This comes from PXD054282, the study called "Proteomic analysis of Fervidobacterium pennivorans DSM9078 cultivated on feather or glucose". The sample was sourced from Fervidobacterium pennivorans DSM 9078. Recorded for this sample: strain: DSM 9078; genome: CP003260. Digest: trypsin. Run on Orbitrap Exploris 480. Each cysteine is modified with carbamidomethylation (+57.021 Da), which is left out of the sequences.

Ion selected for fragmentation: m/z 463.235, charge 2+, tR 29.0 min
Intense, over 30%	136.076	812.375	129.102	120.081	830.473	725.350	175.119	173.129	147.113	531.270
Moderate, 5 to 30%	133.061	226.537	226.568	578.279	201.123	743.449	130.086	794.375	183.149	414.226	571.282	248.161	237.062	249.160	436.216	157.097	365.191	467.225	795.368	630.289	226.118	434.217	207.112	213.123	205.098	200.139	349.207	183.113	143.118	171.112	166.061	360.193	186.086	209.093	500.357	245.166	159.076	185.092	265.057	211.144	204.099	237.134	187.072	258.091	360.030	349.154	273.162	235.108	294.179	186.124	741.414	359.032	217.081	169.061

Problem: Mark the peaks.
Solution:
y1 +K 147.11
y2 +T 248.16
y3 +T 349.21
y5 +ND 578.28
y6 +F 725.35
y7 +S 812.38
b2 +IS 201.12
y1-18 129.10
y1-17 130.09
y7-18 794.38
b2-18 183.11
a2 173.13
F immonium 120.08

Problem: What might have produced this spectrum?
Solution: {"ISFNDTTK": "99%"}

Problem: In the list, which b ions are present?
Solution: b2.

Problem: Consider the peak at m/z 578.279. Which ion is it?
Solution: m/z 578.279 corresponds to y5, i.e. the last 5 residues (NDTTK), charge 1+.

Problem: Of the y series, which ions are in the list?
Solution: y1, y2, y3, y5, y6 and y7.

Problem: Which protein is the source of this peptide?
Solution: GLUG motif-containing protein (Ferpe_1998, H9UEV3), residues 530 to 537 (shared; other genes: 1).